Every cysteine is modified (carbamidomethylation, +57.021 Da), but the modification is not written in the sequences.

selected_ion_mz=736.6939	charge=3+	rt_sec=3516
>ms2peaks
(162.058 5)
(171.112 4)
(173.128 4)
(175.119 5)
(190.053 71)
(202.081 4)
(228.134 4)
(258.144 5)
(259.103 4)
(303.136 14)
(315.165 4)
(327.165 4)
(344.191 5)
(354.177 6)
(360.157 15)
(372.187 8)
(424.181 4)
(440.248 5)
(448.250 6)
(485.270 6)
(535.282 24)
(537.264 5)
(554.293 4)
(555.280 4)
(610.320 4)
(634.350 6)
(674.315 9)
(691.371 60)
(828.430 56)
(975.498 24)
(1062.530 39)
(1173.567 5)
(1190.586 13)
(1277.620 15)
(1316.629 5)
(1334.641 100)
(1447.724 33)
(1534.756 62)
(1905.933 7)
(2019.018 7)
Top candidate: [Acetyl]-M[Oxidation]LGSNLSIGSQSFHGVSSVSR, probability 99%
Theoretical neutral mass: 2207.0641 Da; Matched intensity: 94%; Bonds covered: 16 of 20; Protein match: Pyruvate kinase (A0A3Q0KH21); Organism: Schistosoma mansoni; Residues the ladder does not order: S4-L6, S18-S20
Assigned peaks: a1 162.058, int. LG 171.112, y1 175.119, b1 190.053, int. SN 202.081, int. NL 228.134, int. LGS 258.144, int. GSN 259.103, b2 303.136, int. SNL 315.165, y3-NH3 344.191, b3 360.157, int. LGSN 372.187, y4 448.250, y5 535.282, b6-CH4SO 610.320, y6 634.350, b6 674.315, y7 691.371, y8 828.430, y9 975.498, y10 1062.530, y11-NH3 1173.567, y11 1190.586, y12 1277.620, y13-H2O 1316.629, y13 1334.641, y14 1447.724, y15 1534.756, y19 1905.933, y20 2019.018

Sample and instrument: The sample derives from Schistosoma mansoni. Recorded for this sample: material: esophageal fragment of adult worm; time: adult, 45 days after mouse infection. Proteolysis: trypsin. Recorded on Q Exactive HF.